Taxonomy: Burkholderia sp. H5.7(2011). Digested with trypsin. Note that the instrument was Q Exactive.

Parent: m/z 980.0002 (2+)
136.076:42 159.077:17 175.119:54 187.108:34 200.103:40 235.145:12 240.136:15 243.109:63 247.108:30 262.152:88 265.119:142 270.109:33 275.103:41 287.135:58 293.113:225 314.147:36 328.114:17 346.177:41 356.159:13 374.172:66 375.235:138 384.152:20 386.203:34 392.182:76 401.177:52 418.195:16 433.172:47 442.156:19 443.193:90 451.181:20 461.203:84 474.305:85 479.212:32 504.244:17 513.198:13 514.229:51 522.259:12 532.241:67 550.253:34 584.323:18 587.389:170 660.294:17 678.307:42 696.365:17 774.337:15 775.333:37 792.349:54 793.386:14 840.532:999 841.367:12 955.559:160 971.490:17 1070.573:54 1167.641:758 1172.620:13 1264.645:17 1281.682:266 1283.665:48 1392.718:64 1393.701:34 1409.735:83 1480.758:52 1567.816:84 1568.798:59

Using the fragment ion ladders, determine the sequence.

The neutral mass of the precursor (m/z 980.0002, 2+) is 1957.986 Da.

For the y series, read from the C-terminus and start from water plus a proton (19.018):
y1 175.119: +156.101 = R
y2 262.152: +87.033 = S
y3 375.235: +113.083 = L/I
y4 474.305: +99.070 = V
y5 587.389: +113.084 = L/I
y? 840.532: +253.143 = perhaps P + R (order unknown)
y? 955.559: +115.027 = D
y? 1167.641: +212.082 = perhaps D + P (order unknown)
y? 1281.682: +114.041 = N
y? 1409.735: +128.053 = Q
y? 1567.816: +158.081 = perhaps A + S, or G + T (order unknown)
Subtracting the last y ion from MH+: 391.18 = a gap that this step does not resolve

b series, N-terminal end first, starting from the mass of a proton (1.007):
b2 293.113: +292.106 = perhaps E + Y (order unknown)
b3 392.182: +99.069 = V
b4 479.212: +87.030 = S
b5 550.253: +71.041 = A
b6 678.307: +128.054 = Q
b7 792.349: +114.042 = N

Reading, N- to C-terminus: (292.106 Da)VSAQN(212.082 Da)D(253.143 Da)LVLSR (unresolved stretches are given as masses). L stands for leucine or isoleucine, which have the same mass.

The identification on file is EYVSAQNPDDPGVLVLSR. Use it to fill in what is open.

292.106 = EY (calculated 292.106)
212.082 = PD (calculated 212.080)
253.143 = PGV (calculated 253.143)
Total: 1957.975 Da calculated, 1957.986 Da from the precursor.

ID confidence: firm, 99%
Assigned peaks:
136.076: Imm-Y
159.077: int(SA)
175.119: y(1)
187.108: int(VS)
200.103: int(AQ)
243.109: int(QN)
262.152: y(2)
265.119: a(2)
270.109: int(DPG)
275.103: b(2)-H2O
287.135: int(SAQ)
293.113: b(2)
314.147: int(AQN)
328.114: int(PDD)
374.172: b(3)-H2O
375.235: y(3)
386.203: int(VSAQ)
392.182: b(3)
401.177: int(SAQN)
442.156: int(NPDD)
461.203: b(4)-H2O
474.305: y(4)
479.212: b(4)
522.259: a(5)
532.241: b(5)-H2O
550.253: b(5)
584.323: y(11)++
587.389: y(5)
660.294: b(6)-H2O
678.307: b(6)
696.365: y(13)-H2O++
774.337: b(7)-H2O
775.333: b(7)-NH3
792.349: b(7)
840.532: y(8)
955.559: y(9)
971.490: prec-NH3++
1167.641: y(11)
1264.645: y(12)-NH3
1281.682: y(12)
1392.718: y(13)-NH3
1409.735: y(13)
1567.816: y(15)